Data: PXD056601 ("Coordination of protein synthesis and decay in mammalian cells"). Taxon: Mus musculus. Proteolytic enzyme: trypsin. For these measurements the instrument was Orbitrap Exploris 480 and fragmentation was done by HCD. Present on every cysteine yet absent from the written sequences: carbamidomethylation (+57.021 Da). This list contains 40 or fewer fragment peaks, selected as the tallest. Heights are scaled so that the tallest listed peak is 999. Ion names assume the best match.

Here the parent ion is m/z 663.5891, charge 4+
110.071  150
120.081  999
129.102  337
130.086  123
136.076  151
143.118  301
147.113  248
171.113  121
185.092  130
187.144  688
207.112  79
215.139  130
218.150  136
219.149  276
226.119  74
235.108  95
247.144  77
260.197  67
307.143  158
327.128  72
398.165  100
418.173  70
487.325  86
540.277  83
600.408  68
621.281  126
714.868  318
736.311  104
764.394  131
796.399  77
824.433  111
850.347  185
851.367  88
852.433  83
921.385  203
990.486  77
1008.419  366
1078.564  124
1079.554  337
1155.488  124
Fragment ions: y1 +K at 147.113; y2 +A at 218.150; y14^2 at 764.394; b2 +TI at 215.139; y1-H2O at 129.102; y1-NH3 at 130.086; a2 at 187.144; imm. H at 110.071; imm. F at 120.081
Best candidate: TIMSDKFVTTPSEHFVEGQTVVAK - possible
Precursor neutral mass: 2650.327 Da
Likely also present: GLFSANDWQCK [z=2] - b2 at 171.113; y2 at 307.143; y4 at 621.281; y5 at 736.311; y6 at 850.347; y7 at 921.385; y8 at 1008.419; y9 at 1155.488